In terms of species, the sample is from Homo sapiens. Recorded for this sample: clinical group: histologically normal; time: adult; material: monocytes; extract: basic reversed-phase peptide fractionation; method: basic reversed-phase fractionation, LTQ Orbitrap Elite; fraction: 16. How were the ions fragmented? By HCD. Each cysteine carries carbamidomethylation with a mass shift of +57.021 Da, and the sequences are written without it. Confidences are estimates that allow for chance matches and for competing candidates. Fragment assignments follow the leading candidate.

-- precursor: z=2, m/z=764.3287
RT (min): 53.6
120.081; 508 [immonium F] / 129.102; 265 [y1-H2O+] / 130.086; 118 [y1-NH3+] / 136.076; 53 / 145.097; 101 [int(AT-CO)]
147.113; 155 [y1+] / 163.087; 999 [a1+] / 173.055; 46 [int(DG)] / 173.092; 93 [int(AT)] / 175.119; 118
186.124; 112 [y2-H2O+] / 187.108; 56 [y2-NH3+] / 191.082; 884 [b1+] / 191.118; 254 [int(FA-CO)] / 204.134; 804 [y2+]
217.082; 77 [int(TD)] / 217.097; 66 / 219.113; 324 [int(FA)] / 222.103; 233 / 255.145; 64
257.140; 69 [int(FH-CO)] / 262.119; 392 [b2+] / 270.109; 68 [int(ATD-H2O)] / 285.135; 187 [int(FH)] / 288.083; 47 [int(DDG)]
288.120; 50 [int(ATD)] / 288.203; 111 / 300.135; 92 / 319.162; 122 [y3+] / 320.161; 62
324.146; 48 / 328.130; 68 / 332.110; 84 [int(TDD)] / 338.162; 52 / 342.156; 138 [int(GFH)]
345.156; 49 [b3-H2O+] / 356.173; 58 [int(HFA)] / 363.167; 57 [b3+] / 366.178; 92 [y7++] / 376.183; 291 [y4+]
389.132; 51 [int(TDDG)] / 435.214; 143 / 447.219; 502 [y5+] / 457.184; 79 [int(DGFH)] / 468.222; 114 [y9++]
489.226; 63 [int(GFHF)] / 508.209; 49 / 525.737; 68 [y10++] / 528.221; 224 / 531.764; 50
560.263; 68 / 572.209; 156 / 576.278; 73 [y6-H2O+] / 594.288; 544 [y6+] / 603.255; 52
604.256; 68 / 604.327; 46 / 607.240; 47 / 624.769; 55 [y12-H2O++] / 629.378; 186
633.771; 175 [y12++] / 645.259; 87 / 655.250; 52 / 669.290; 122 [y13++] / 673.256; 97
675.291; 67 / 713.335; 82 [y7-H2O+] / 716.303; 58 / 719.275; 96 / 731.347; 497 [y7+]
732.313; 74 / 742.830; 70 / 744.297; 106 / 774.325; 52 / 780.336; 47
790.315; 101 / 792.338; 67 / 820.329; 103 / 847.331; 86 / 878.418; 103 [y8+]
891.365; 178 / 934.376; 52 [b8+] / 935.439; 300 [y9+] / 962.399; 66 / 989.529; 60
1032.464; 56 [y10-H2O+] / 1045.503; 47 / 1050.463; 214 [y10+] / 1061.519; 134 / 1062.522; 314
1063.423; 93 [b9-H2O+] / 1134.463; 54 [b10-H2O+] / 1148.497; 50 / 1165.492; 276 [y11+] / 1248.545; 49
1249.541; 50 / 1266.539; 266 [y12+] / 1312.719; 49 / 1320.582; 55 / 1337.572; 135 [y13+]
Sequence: (+43.01)-FATDDGFHFAGDGK, 99%
Chemical formula: C68H90N18O23
Theoretical neutral mass: 1526.6426 Da
Mass error: +0.1 ppm
Share of listed intensity explained: 71%
Bond coverage: 13 of 13
Observed mass: 1526.643 Da
Order not fixed by the main ion series: none